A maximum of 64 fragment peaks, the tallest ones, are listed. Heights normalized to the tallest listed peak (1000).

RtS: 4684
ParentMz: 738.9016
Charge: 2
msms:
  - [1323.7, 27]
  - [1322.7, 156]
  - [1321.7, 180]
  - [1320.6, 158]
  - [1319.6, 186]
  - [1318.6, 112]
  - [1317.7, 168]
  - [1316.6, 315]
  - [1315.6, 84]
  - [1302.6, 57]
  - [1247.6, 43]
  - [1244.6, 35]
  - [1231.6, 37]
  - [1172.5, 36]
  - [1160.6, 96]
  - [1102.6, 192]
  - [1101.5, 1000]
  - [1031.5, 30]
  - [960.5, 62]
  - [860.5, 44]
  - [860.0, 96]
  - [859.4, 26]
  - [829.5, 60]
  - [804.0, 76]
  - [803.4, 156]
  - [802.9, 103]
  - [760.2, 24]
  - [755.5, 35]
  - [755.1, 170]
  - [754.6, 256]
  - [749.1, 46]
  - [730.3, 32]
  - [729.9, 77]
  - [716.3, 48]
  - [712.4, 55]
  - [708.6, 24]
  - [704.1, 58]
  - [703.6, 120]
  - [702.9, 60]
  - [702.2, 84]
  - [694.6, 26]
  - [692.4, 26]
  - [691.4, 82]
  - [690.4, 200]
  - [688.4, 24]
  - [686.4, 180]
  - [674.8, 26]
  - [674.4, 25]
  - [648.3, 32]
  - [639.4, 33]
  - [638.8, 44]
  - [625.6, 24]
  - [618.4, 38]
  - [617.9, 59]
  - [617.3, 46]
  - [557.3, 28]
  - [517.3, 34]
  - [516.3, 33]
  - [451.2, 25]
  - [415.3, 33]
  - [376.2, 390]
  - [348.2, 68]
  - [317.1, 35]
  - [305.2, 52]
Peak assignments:
317.1 → y(3) +AAR
517.3 → y(5) +AE
648.3 → y(6) +M
1101.5 → y(10)
376.2 → b(1) +(+304.21)-A
716.3 → b(4) +PGW
829.5 → b(5) +I
960.5 → b(6) +M
1031.5 → b(7) +A
1160.6 → b(8) +E
1231.6 → b(9) +A
1302.6 → b(10) +A
348.2 → a(1)
688.4 → a(4)
729.9 → precursor-H2O++
1102.6 → y(10) iso1
Shortlist:
- (+304.21)-APGWIMAEAAR | very high, 99%
Modifications: a TMTpro tag on the N-terminus | Intensity explained: 36% | Bond coverage: 8 of 10 | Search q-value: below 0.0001 | Source protein: TolB protein (KY5_0227c, A0A291Q171) | Precursor neutral mass: 1475.789 Da

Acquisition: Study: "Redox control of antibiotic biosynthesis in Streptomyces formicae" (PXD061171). The biological source of the sample is Streptomyces formicae. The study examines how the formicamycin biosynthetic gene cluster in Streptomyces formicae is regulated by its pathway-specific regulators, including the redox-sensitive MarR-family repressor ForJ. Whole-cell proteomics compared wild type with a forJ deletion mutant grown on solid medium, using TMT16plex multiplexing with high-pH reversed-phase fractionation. Sample conditions: material: whole-cell biomass; medium: SFM agar; time: 5 days growth. Cleavage enzyme: trypsin. Instrument = Orbitrap Eclipse; fragmentation = CID. Expect fragment mass errors of up to 0.5 m/z.